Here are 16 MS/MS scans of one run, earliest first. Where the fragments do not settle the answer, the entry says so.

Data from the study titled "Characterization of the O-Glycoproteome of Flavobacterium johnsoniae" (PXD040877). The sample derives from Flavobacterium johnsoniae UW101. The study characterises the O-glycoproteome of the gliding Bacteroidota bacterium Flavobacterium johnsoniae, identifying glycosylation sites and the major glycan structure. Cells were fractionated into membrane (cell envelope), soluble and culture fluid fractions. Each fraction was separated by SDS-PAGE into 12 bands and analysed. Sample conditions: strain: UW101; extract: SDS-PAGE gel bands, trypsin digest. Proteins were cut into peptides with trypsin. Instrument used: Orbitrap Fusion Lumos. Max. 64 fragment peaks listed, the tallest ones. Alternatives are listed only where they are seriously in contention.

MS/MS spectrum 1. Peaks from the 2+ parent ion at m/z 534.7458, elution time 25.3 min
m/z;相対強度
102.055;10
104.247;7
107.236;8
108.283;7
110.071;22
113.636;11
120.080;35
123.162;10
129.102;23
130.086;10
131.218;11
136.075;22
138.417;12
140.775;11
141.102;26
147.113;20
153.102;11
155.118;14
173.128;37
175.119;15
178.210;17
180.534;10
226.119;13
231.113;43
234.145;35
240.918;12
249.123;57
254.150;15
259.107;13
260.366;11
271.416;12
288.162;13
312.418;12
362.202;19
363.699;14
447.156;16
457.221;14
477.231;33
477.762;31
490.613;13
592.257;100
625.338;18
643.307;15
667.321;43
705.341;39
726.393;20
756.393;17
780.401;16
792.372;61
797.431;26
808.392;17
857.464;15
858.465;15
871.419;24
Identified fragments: b5 = 592.257 | y7 = 792.372 | a2 = 249.123 | y6 = 705.341 | immonium F = 120.080 | y2 = 234.145 | b4 = 477.231 | y1-H2O = 129.102 | y1 = 147.113 | y3 = 362.202 | b2-H2O = 259.107 | a1 = 102.055 | y1-NH3 = 130.086
Candidates:
* EFSIDDQSK, near certain, 99%
Mods: none | Chemical formula: C45H69N11O19 | Monoisotopic mass: 1067.4771 Da | Precursor error: -0.1 ppm | Taxon: Flavobacterium johnsoniae | Observed mass: 1067.477 Da

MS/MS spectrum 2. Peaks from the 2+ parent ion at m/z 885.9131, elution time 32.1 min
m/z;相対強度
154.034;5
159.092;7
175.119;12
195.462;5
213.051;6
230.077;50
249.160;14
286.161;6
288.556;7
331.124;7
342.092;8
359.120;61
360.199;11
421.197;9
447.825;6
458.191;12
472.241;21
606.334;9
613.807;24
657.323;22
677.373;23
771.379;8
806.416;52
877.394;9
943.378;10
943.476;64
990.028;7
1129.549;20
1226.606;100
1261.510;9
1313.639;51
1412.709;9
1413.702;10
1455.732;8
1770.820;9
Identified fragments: y10 = 1226.606 | y8 = 943.476 | b3 = 359.120 | y7 = 806.416 | y11 = 1313.639 | b2 = 230.077 | y10 2+ = 613.807 | y6 = 677.373 | y11 2+ = 657.323 | y8 2+ = 472.241 | y9 = 1129.549 | y1 = 175.119 | b4 = 458.191 | y3 = 360.199 | y12 iso1 = 1413.702 | y5 = 606.334 | parent-NH3 2+ = 877.394 | int. PWH = 421.197 | y12 = 1412.709 | parent = 1770.820 | b3-NH3 = 342.092 | y13 2+ = 771.379 | immonium W = 159.092 | a3 = 331.124 | b2-NH3 = 213.051
Candidates:
* NDEVSPWHEAFVNAR, near certain, 99%
Mods: none | Chemical formula: C78H111N23O25 | Monoisotopic mass: 1769.8121 Da | Precursor error: -0.3 ppm | Taxon: Flavobacterium johnsoniae | Observed mass: 1769.812 Da

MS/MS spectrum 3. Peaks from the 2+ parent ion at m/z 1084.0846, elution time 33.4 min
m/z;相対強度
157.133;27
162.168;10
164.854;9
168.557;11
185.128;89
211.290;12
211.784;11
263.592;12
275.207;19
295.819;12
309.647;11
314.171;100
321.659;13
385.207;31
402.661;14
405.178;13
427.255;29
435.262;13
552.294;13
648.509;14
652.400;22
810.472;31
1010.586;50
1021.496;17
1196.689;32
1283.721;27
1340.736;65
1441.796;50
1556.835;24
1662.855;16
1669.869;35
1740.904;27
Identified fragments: b3 = 314.171 | b2 = 185.128 | y13 = 1340.736 | y14 = 1441.796 | y9 = 1010.586 | y16 = 1669.869 | y11 = 1196.689 | y7 = 810.472 | b4 = 427.255 | y17 = 1740.904 | a2 = 157.133 | y12 = 1283.721 | y5 = 652.400 | y2 = 275.207
Candidates:
* ALEIANNTGSSVSLSAYTIKK, near certain, 99%
Mods: none | Chemical formula: C94H159N25O33 | Monoisotopic mass: 2166.1532 Da | Precursor error: +0.7 ppm | Taxon: Flavobacterium johnsoniae | Observed mass: 2166.155 Da

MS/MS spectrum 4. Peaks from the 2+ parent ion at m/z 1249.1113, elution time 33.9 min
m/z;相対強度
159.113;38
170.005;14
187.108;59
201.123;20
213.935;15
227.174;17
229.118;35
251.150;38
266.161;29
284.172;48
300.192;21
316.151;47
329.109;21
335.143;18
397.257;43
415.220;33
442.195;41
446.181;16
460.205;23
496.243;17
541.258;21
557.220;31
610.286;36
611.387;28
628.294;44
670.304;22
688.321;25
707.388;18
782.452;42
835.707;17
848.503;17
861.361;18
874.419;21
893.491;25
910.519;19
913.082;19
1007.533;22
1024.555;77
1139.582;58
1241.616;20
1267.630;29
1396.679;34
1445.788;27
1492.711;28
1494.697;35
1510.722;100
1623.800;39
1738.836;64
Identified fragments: y13 = 1510.722 | y9 = 1024.555 | y15 = 1738.836 | b2 = 187.108 | y10 = 1139.582 | y2 = 284.172 | int. LDS = 316.151 | b7-H2O = 628.294 | y3 = 397.257 | y7 = 782.452 | y14 = 1623.800 | a2 = 159.113 | int. LH = 251.150 | int. LD = 229.118 | y12 = 1396.679 | b4 = 415.220 | y11 = 1267.630 | y2-H2O = 266.161 | y5 = 611.387 | y13-H2O = 1492.711 | y8-NH3 = 893.491 | y9-NH3 = 1007.533 | b9 = 874.419 | b6-H2O = 541.258 | b3 = 300.192 | int. SI = 201.123 | y8 = 910.519 | int. IL = 227.174
Candidates:
* SVLDSGSIDINEQDNQGNTILHK, near certain, 99%
Mods: none | Chemical formula: C103H169N31O41 | Monoisotopic mass: 2496.2092 Da | Precursor error: -0.5 ppm | Taxon: Flavobacterium johnsoniae | Observed mass: 2496.208 Da

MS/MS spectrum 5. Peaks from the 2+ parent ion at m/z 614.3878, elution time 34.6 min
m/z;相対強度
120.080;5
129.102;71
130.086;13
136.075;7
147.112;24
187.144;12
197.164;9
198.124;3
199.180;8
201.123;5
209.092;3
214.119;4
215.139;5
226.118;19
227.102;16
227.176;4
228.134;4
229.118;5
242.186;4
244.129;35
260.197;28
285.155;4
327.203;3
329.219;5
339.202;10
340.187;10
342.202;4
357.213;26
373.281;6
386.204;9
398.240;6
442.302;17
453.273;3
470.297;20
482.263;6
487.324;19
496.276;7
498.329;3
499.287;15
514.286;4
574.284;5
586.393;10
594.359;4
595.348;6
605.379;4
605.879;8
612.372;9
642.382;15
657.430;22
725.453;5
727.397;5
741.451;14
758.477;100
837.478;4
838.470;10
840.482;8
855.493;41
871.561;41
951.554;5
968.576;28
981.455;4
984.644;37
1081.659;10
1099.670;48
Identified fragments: y7 = 758.477 | y1-H2O = 129.102 | y10 = 1099.670 | y8 = 871.561 | b8 = 855.493 | y9 = 984.644 | b2 = 244.129 | y2 = 260.197 | b9 = 968.576 | b3 = 357.213 | y1 = 147.112 | y6 = 657.430 | b4 = 470.297 | b2-H2O = 226.118 | y4 = 487.324 | a4 = 442.302 | b2-NH3 = 227.102 | b6 = 642.382 | b7 = 741.451 | y1-NH3 = 130.086 | int. IT-CO = 187.144 | b3-H2O = 339.202 | b3-NH3 = 340.187 | b8-NH3 = 838.470 | b10 = 1081.659 | y5 = 586.393 | int. TAVN = 386.204 | int. LI-CO = 199.180 | parent-NH3 2+ = 605.879 | int. AVNI = 398.240 | y3 = 373.281 | int. DL = 229.118 | int. DL-CO = 201.123 | int. IT = 215.139 | b9-NH3 = 951.554 | y6 2+ = 329.219 | parent-H2O 2+ = 605.379 | int. AVN = 285.155 | y2-H2O = 242.186 | int. NI = 228.134 | b8-H2O = 837.478 | int. DLI = 342.202 | int. VN = 214.119 | int. LI = 227.176 | b4-NH3 = 453.273 | int. VNI = 327.203
Candidates:
* KDLITAVNILK, near certain, 99%
Mods: none | Chemical formula: C56H102N14O16 | Monoisotopic mass: 1226.7598 Da | Precursor error: +1.0 ppm | Taxon: Flavobacterium johnsoniae | Observed mass: 1226.761 Da

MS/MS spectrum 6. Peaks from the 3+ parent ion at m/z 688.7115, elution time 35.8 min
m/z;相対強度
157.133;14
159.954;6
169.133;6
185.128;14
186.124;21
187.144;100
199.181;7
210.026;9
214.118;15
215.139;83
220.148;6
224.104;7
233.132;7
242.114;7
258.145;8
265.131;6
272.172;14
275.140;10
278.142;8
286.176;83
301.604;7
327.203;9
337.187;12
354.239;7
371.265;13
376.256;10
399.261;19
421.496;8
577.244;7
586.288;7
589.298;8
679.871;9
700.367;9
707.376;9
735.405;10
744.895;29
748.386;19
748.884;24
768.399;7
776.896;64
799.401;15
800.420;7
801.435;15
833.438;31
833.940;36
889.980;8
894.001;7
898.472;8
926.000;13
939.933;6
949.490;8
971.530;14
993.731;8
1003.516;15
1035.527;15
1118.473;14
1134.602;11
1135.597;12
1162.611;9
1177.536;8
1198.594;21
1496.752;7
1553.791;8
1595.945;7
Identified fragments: a2 = 187.144 | b2 = 215.139 | b3 = 286.176 | y13 2+ = 776.896 | y14 2+ iso1 = 833.940 | y14 2+ = 833.438 | y13-CH4SO 2+ = 744.895 | y12 2+ iso1 = 748.884 | y9 = 1198.594 | b4 = 399.261 | y12 2+ = 748.386 | y6 = 799.401 | y8 = 1035.527 | y14-CH4SO 2+ = 801.435 | int. LA = 185.128 | int. LA-CO = 157.133 | y8-CH4SO = 971.530 | a4 = 371.265 | y9-CH4SO iso1 = 1135.597 | y9-CH4SO = 1134.602 | y6-CH4SO = 735.405 | y3 = 376.256 | y7 = 898.472 | y15 2+ = 889.980 | int. GPS = 242.114 | int. GPS-H2O = 224.104
Candidates:
* TLAIIGPSLYHVM[Oxidation]FETKK, near certain, 99%
Mods: oxidation on M13 | Chemical formula: C96H154N22O26S | Monoisotopic mass: 2063.1125 Da | Precursor error: +0.1 ppm | Taxon: Flavobacterium johnsoniae | Observed mass: 2063.113 Da

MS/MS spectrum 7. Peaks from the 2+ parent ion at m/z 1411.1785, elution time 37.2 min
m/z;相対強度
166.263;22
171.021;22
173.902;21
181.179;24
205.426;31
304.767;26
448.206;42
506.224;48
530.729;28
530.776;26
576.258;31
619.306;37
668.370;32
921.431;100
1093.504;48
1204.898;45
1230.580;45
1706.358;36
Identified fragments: y9 = 921.431 | y11 = 1093.504 | y12 = 1230.580 | y4 = 448.206 | b6 = 619.306 | y6 = 576.258
Candidates:
* VISGDFVTTEDGTGIVHTAPTFGADDAK, toss-up, 60%
Observed mass: 2820.342 Da

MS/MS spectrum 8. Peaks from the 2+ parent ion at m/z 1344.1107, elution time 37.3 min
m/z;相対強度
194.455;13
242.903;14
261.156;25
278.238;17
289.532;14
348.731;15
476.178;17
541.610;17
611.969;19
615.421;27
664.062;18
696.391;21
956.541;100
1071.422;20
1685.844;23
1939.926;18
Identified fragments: y8 = 956.541 | y5 = 615.421 | y2 = 261.156 | y15 = 1685.844 | int. PEDIKI = 696.391 | b9-H2O = 1071.422 | b4 = 476.178
Candidates:
* SDIC[Carbamidomethyl]DFTYSINNGEDPEDIKINK, toss-up, 60%
Observed mass: 2686.207 Da

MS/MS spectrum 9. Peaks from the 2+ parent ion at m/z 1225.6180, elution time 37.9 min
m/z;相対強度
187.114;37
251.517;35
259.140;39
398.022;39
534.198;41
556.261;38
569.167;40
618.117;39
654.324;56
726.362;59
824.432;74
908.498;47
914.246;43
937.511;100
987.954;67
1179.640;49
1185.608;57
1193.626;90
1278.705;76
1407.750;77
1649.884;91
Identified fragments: y9 = 937.511 | y15 = 1649.884 | parent-CH4SO 2+ = 1193.626 | y13 = 1407.750 | y12 = 1278.705 | y8 = 824.432 | y6 = 654.324 | y11 = 1179.640 | b5 = 534.198 | y2-NH3 = 259.140
Candidates:
* M[Oxidation]ANNSPAVNKEVEIIVASGSFTR, very likely, 90%
Mods: oxidation on M1 | Chemical formula: C104H172N30O36S | Monoisotopic mass: 2449.2271 Da | Precursor error: -2.3 ppm | Taxon: Flavobacterium johnsoniae | Observed mass: 2449.221 Da

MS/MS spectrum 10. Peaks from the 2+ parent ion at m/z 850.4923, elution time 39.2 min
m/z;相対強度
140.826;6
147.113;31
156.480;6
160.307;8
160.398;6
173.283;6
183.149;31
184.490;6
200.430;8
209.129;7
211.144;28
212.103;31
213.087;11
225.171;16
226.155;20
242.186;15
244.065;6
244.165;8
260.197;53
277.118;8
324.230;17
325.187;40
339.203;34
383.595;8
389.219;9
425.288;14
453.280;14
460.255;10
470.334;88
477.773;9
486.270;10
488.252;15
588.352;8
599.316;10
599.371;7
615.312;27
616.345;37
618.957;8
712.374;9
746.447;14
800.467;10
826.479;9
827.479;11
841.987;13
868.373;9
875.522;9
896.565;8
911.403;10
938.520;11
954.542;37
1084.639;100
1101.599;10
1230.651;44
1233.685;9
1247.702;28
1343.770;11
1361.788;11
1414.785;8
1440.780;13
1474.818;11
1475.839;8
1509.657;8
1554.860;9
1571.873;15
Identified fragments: y9 = 1084.639 | y4 = 470.334 | y2 = 260.197 | b10 = 1230.651 | int. PNL = 325.187 | b5 = 616.345 | b8 = 954.542 | int. PLQ = 339.203 | int. PL-CO = 183.149 | int. PN = 212.103 | y1 = 147.113 | y10 = 1247.702 | int. PL = 211.144 | int. PLQFE = 615.312 | b2 = 226.155 | int. PIL = 324.230 | y2-H2O = 242.186 | y13 = 1571.873 | int. PNLY = 488.252 | a4 = 425.288 | y6 = 746.447 | b4 = 453.280 | b12 = 1440.780 | parent-NH3 2+ = 841.987 | y11-NH3 = 1343.770 | y12 = 1474.818 | int. PLQF = 486.270 | b9 = 1101.599 | b5-NH3 = 599.316 | b12-NH3 2+ = 712.374 | y13-NH3 = 1554.860 | b7 = 826.479 | int. LQF = 389.219 | b8 2+ = 477.773 | a5 = 588.352 | int. FE = 277.118 | y5 = 599.371 | b2-NH3 = 209.129
Candidates:
* KPNLYPLQFEPILK, near certain, 99%
Mods: none | Chemical formula: C83H130N18O20 | Monoisotopic mass: 1698.9709 Da | Precursor error: -0.5 ppm | Taxon: Flavobacterium johnsoniae | Observed mass: 1698.970 Da

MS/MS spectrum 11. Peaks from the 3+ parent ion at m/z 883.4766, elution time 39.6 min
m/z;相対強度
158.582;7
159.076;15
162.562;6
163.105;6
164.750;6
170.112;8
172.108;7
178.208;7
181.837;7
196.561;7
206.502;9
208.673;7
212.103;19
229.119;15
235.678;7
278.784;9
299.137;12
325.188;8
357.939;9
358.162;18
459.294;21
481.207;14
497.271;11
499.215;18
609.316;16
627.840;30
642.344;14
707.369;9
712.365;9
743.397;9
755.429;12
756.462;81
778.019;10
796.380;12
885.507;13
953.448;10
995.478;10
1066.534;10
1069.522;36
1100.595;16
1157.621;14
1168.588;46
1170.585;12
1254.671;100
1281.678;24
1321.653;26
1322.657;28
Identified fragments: y13 = 1254.671 | y7 = 756.462 | b10 = 1168.588 | b9 = 1069.522 | y13 2+ = 627.840 | b11 = 1281.678 | y4 = 459.294 | int. PGG = 212.103 | b3 = 358.162 | int. PGGSAE = 499.215 | y11 = 1100.595 | int. SA = 159.076 | b2 = 229.119 | b6 = 642.344 | y12 = 1157.621 | y8 = 885.507 | int. PGGS = 299.137 | int. PTVAQ = 497.271 | b7 = 743.397 | int. LPGG = 325.188
Candidates:
* IDEVGKTYYVLLPGGSAEPTVAQIK, near certain, 99%
Mods: none | Chemical formula: C121H194N28O38 | Monoisotopic mass: 2647.4109 Da | Precursor error: -1.1 ppm | Taxon: Flavobacterium johnsoniae | Observed mass: 2647.408 Da

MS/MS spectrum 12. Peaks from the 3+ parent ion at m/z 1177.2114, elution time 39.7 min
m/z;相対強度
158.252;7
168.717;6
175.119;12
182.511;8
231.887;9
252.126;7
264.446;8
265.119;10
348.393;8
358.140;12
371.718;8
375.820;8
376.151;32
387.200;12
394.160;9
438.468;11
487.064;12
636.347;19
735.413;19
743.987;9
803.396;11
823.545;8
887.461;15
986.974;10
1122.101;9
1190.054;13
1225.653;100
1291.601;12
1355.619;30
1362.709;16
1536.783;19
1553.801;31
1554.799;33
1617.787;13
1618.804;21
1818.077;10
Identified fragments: y11 = 1225.653 | b3-H2O = 376.151 | y14 = 1536.783 | y12 = 1362.709 | y8 = 887.461 | y21 2+ = 1190.054 | y3 = 387.200 | y1 = 175.119 | b7-H2O = 803.396 | y17 2+ = 986.974 | a2 = 265.119 | b3 = 394.160
Candidates:
* EYTISNLGASDAGDYYC[Carbamidomethyl]LSSHPQITIATNPDR, very likely, 90%
Mods: carbamidomethylation on C17 | Chemical formula: C151H229N41O55S | Monoisotopic mass: 3528.6103 Da | Precursor error: +0.6 ppm | Taxon: Flavobacterium johnsoniae | Observed mass: 3528.612 Da

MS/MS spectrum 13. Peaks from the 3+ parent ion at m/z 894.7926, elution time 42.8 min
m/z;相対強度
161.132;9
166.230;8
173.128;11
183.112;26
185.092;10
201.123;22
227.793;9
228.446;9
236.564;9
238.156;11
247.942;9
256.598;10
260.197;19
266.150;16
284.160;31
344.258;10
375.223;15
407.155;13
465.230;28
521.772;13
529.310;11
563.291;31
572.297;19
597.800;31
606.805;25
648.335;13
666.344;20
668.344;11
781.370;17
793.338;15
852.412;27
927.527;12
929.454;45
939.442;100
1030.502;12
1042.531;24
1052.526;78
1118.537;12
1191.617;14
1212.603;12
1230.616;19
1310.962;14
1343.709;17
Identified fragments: y8 = 939.442 | y9 = 1052.526 | b3-H2O = 284.160 | y7 = 852.412 | b2-H2O = 183.112 | b11-H2O 2+ = 606.805 | b2 = 201.123 | y5 = 666.344 | b11 = 1230.616 | y2 = 260.197 | b12 = 1343.709 | y6 = 781.370 | y3 = 375.223 | y5-H2O = 648.335 | int. DYQ = 407.155 | b11-H2O = 1212.603 | a2 = 173.128
Candidates:
* VTTPPYAHSYLLTSVLSADYQDLK, very likely, 90%
Mods: none | Chemical formula: C123H188N28O39 | Monoisotopic mass: 2681.3588 Da | Precursor error: -1.1 ppm | Taxon: Flavobacterium johnsoniae | Observed mass: 2681.356 Da

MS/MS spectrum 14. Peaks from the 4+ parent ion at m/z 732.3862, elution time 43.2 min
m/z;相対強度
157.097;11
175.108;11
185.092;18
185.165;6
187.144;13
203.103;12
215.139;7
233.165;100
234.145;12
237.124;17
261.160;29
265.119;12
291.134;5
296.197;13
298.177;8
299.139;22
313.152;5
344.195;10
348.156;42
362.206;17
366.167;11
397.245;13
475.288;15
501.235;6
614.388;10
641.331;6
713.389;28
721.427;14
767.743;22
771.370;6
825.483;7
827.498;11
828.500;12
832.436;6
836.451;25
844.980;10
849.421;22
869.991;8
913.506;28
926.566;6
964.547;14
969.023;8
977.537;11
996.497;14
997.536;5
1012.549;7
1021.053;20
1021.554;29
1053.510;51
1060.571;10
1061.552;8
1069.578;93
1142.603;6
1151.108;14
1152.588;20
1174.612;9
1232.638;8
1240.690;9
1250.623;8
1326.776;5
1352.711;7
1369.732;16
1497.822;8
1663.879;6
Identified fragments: a2 = 233.165 | y19 2+ = 1069.578 | int. YPS = 348.156 | y18 2+ iso1 = 1021.554 | b2 = 261.160 | y16 2+ = 913.506 | y19 3+ = 713.389 | y7 = 836.451 | y20 3+ = 767.743 | y18 2+ = 1021.053 | int. PS = 185.092 | b3 = 362.206 | int. TY-CO = 237.124 | y11 = 1369.732 | y4 = 475.288 | y20 2+ = 1151.108 | y6 = 721.427 | y8 = 964.547 | int. IT-CO = 187.144 | y2 = 234.145 | int. TY = 265.119 | int. TT = 203.103 | y17 2+ = 977.537 | int. TT-CO = 175.108 | int. PS-CO = 157.097 | int. TTY = 366.167 | b3-H2O = 344.195 | y19-H2O 2+ = 1060.571 | y10 = 1240.690 | y15 2+ = 869.991 | y12 = 1497.822 | y21 2+ = 1232.638 | y17-NH3 2+ = 969.023 | int. IT = 215.139 | y11-NH3 = 1352.711 | y20-NH3 2+ = 1142.603 | b6-H2O = 771.370 | int. PSQ = 313.152
Candidates:
* FITTYYPSQSGALKEYLKDFVLQSK, near certain, 99%
Mods: none | Chemical formula: C138H208N30O40 | Monoisotopic mass: 2925.5164 Da | Precursor error: -0.2 ppm | Taxon: Flavobacterium johnsoniae | Observed mass: 2925.516 Da

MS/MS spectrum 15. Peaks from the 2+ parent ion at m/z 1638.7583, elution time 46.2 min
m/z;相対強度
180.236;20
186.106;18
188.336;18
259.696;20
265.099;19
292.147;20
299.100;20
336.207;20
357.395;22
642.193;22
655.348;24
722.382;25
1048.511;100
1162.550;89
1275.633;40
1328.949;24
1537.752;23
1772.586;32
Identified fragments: y9 = 1048.511 | y10 = 1162.550 | y11 = 1275.633 | y6 = 722.382 | y13 = 1537.752
Candidates:
* INFTNGDSEFDTNGVQYVINPNDEFGLTR, toss-up, 60%
Observed mass: 3275.502 Da

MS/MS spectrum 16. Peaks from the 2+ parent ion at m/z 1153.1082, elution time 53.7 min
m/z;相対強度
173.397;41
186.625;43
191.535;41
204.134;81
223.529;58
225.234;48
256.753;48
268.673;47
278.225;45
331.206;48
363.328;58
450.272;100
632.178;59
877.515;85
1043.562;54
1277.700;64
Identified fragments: y4 = 450.272 | y9 = 877.515 | y2 = 204.134 | y13 = 1277.700
Candidates:
* [Gln->pyro-Glu]-QKGAAEFEAISEALGGSLIFVGK, toss-up, 60%
Observed mass: 2304.202 Da